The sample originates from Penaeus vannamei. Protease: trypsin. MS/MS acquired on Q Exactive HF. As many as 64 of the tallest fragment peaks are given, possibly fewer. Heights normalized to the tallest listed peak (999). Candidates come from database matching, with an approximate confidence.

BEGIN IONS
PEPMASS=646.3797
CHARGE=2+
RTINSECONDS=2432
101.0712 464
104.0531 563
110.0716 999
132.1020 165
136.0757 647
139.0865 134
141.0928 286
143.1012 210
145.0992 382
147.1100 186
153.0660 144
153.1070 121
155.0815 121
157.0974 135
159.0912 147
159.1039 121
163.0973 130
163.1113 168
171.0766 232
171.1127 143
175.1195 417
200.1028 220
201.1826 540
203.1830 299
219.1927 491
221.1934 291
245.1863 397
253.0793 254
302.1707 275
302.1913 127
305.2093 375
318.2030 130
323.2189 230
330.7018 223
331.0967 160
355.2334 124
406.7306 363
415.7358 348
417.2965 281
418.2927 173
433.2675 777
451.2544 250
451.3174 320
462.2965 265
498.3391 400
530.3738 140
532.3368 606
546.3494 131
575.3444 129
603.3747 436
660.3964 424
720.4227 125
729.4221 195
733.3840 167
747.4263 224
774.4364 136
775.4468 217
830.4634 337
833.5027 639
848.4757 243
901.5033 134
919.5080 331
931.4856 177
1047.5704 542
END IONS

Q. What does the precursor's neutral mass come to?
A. That works out to 1290.745 Da: (m/z − 1.00728) × 2.

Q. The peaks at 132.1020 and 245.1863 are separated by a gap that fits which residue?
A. The two peaks differ by 113.0843; this matches leucine or isoleucine (L/I), residue mass 113.0841.

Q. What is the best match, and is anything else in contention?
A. [+304.2054]-QVAGSTAQLL (near certain)

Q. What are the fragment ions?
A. 132.1020: y1+, 245.1863: y2+, 433.2675: b1+, 532.3368: b2+, 603.3747: b3+, 660.3964: b4+, 747.4263: b5+, 848.4757: b6+, 919.5080: b7+, 1047.5704: b8+, 355.2334: y3-H2O+, 729.4221: b5-H2O+, 830.4634: b6-H2O+, 901.5033: b7-H2O+, 101.0712: Imm-Q, 305.2093: intact tag

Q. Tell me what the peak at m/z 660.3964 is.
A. That's b4+ at m/z 660.3964, in other words the first 4 residues (QVAG), charge 1+.